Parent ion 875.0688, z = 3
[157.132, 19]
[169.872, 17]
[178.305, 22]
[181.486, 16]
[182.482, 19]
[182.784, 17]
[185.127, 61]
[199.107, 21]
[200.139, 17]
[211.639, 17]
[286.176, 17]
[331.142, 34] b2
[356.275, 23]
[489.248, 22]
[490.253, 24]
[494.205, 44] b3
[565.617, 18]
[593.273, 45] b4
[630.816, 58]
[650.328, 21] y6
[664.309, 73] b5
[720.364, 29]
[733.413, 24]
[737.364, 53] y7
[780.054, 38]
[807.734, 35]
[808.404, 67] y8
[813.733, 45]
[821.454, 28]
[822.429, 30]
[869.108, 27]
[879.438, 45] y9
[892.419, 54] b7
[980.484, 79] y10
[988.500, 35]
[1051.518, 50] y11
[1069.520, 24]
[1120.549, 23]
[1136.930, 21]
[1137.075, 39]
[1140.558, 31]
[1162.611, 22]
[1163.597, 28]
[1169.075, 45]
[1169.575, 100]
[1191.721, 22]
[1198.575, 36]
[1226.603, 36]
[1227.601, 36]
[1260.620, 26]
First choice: [+57.0215]-LC[+57.0215]YVALDFEQEM[+15.9949]ATAASSSSLEK
Posterior probability: 0.90
Molecular formula: C111H175N27O42S2
Monoisotopic mass: 2622.1829 Da
Precursor mass error: +0.6 ppm
Share of listed intensity explained: 33%
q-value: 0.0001
Measured neutral mass: 2622.185 Da
Order not shown by the fragments: L1-C2, L6-D7, F8-M12, S18-K23

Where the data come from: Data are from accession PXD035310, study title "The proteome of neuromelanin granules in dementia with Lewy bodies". organism=Homo sapiens. Enzyme used for proteolysis: trypsin. The peptide ions were fragmented by HCD; the mass spectrometer was Orbitrap Fusion Lumos.